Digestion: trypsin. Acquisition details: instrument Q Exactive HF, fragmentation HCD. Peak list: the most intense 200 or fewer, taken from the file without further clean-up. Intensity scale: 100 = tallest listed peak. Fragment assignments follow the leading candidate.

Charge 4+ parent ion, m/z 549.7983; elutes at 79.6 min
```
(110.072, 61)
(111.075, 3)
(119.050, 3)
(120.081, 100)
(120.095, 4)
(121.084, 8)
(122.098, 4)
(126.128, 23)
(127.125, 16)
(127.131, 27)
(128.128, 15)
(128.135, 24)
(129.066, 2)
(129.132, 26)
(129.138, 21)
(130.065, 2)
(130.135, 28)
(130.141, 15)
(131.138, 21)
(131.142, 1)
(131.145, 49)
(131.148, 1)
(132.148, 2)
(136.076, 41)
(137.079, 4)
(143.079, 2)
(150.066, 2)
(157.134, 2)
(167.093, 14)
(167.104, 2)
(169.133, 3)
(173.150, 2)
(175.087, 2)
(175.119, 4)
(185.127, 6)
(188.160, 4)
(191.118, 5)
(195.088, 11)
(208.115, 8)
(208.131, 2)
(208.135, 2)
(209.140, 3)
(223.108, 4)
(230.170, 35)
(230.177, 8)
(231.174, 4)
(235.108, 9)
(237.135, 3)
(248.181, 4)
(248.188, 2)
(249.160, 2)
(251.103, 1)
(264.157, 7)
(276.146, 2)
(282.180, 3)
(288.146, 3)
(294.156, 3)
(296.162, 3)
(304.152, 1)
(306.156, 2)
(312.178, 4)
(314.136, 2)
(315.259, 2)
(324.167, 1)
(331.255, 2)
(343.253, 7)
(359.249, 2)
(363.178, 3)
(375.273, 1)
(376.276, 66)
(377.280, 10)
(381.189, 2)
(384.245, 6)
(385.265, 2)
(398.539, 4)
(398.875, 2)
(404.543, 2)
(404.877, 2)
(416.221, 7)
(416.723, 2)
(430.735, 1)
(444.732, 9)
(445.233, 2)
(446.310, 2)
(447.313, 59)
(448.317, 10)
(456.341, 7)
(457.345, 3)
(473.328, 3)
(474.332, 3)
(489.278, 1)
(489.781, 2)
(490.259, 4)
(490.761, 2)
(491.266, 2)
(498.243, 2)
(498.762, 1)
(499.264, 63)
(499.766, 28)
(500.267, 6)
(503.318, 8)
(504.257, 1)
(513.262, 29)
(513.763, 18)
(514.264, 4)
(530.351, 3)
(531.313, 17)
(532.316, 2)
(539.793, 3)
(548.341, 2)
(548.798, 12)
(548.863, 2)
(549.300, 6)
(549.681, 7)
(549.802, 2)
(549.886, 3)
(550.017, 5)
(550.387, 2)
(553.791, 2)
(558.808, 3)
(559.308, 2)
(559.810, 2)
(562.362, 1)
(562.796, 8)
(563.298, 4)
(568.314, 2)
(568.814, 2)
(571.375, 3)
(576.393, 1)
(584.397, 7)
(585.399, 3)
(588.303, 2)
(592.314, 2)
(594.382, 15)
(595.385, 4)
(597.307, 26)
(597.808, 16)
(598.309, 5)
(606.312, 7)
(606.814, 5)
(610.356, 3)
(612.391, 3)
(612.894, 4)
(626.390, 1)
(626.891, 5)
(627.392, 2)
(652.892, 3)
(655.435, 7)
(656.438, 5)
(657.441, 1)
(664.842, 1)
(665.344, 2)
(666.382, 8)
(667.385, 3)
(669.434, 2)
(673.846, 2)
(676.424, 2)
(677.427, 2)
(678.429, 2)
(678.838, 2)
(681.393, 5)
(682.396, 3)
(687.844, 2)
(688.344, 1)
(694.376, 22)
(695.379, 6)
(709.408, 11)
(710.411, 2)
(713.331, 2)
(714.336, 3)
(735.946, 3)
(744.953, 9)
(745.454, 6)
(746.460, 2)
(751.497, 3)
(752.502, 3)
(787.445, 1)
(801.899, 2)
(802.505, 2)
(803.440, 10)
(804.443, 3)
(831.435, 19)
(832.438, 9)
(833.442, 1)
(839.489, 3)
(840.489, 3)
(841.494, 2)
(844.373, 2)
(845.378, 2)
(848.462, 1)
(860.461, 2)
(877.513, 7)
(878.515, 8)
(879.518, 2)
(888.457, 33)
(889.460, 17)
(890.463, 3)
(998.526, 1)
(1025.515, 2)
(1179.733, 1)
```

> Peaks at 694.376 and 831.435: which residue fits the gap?
The gap amounts to 137.059; the matching residue is histidine (H) at residue mass 137.059.

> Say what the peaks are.
ion	m/z
y1	376.28
y2	447.31
y3	594.38
y4	709.41
b2	384.25
b3	531.31
b4	694.38
b5	831.44
b5++	416.22
b6	888.46
b6++	444.73
b7	1025.52
b7++	513.26
b8++	562.80
b9++	606.31
b9+++	404.54
b10++	687.84
b12++	801.90
y1-NH3	359.25
b7-H2O++	504.26
b8-H2O++	553.79
b9-H2O++	597.31
b10-H2O++	678.84
a3	503.32
a4	666.38
a5	803.44
a6	860.46
int HG-CO	167.09
int HG	195.09
int HV-CO	209.14
int SY-CO	223.11
int HV	237.14
int SY	251.10
int GHV	294.16
int HVS-H2O	306.16
int HVS	324.17
int GHVS	381.19
imm(H)	110.07
imm(F)	120.08
imm(Y)	136.08
cleaved tag	230.17
tag reporter	126.13
tag reporter	127.13
tag reporter	127.13
tag reporter	128.13
tag reporter	128.14
tag reporter	129.13
tag reporter	129.14
tag reporter	130.14
tag reporter	130.14
tag reporter	131.14
tag reporter	131.14
tag reporter	131.15
tag reporter	131.15
imm(H) isotope	111.08
imm(F) isotope	121.08
tag reporter isotope	132.15
imm(Y) isotope	137.08
cleaved tag isotope	231.17
y1 isotope	377.28
b9+++ isotope	404.88
b5++ isotope	416.72
b6++ isotope	445.23
y2 isotope	448.32
b7++ isotope	513.76
b7++ 2nd isotope	514.26
b3 isotope	532.32
b8++ isotope	563.30
y3 isotope	595.39
b9-H2O++ isotope	597.81
b9-H2O++ 2nd isotope	598.31
b9++ isotope	606.81
a4 isotope	667.39
b10++ isotope	688.34
b4 isotope	695.38
y4 isotope	710.41
a5 isotope	804.44
b5 isotope	832.44
b5 2nd isotope	833.44
b6 isotope	889.46
b6 2nd isotope	890.46

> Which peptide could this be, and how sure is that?
#1 [+229.1629]-PGFYHGHVSYLDFAK[+229.1629], 99%